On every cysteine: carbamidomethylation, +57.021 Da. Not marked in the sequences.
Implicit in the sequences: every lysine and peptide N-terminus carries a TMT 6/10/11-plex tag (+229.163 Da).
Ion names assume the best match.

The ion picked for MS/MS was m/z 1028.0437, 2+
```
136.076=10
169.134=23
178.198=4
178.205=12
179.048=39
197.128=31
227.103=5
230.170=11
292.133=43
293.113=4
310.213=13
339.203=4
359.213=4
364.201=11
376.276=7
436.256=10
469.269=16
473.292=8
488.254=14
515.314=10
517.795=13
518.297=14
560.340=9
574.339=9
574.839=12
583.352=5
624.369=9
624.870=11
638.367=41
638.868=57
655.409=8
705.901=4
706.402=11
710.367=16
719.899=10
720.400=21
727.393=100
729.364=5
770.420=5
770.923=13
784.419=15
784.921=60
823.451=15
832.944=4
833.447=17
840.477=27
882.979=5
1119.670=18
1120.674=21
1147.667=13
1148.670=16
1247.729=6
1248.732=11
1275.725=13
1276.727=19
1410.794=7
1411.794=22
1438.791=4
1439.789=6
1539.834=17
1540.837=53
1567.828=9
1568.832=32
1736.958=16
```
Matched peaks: {"b4": 727.393, "b9++ iso1": 638.868, "y2": 292.133, "b9++": 638.367, "y1": 179.048, "b5": 840.477, "a8 iso1": 1120.674, "b9 iso1": 1276.727, "a8": 1119.670, "a11": 1539.834, "b8 iso1": 1148.670, "b4-NH3": 710.367, "b5-NH3": 823.451, "b11++": 784.419, "y4": 488.254, "b7++ iso1": 518.297, "b8": 1147.667, "b7++": 517.795, "b9": 1275.725, "int PVL": 310.213, "b8++ iso1": 574.839, "tag ion": 230.170, "immonium Y": 136.076, "int PPIQ": 436.256, "b10++": 719.899, "b2": 515.314, "b11": 1567.828, "b8++": 574.339, "a10": 1410.794, "a9": 1247.729, "b10 iso1": 1439.789, "b10": 1438.791, "b1": 359.213, "int PIQ": 339.203, "b12++": 832.944}
Possible identities:
- ERPDLPPIQYEPVLC 99%
Formula: C90[13C]4H148N21[15N]O27S; Intensity explained: 59%; Bonds covered: 12 of 14; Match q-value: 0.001; Protein: Protein transport protein Sec23A (Sec23a, Q01405); Protein positions: 47-61; Taxon: Mus musculus; Cleavage: one end was not made by the enzyme; Residues whose order the peaks leave open: P3-D4

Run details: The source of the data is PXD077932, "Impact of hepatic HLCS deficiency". Material from Mus musculus was analysed. Conditions of this sample: run type: fraction series; material: liver; genotype: Hlcs floxed; time: 24 h fasted; tmt mix: eGFP-injected control and iCre-injected Hlcs liver knockout; fraction: 17. Proteolysis: trypsin. The measurements used Orbitrap Fusion Lumos as the mass spectrometer and HCD for fragmentation.